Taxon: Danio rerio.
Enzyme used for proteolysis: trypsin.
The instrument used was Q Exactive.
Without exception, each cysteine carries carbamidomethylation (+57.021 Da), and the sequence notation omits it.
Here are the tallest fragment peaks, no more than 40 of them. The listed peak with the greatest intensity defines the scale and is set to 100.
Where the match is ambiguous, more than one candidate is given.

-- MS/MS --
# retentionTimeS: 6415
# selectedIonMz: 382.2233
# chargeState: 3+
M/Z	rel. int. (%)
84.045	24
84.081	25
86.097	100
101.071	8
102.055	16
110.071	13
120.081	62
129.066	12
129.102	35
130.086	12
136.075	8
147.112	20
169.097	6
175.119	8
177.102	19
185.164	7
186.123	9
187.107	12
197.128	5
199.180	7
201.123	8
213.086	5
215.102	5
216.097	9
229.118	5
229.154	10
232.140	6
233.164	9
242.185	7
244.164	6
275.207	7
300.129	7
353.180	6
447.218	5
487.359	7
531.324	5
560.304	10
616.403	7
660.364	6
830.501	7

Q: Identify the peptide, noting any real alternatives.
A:
  TNVDVEVLKK | 99%

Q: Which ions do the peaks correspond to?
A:
mz,ion
84.045,immonium E-H2O
84.081,immonium K-NH3
86.097,immonium L/I
102.055,immonium E
129.102,y1-H2O
130.086,y1-NH3
147.112,y1
216.097,b2
275.207,y2
487.359,y4
616.403,y5
830.501,y7

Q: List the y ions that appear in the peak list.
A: y1, y2, y4, y5 and y7.

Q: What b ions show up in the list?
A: b2.

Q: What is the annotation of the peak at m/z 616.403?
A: m/z 616.403 is identified as y5, representing the last 5 residues (EVLKK), charge 1+.

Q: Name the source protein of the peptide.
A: SAP domain-containing ribonucleoprotein isoform X1 (sarnp, A0AC58GQG8), residues 192 to 201.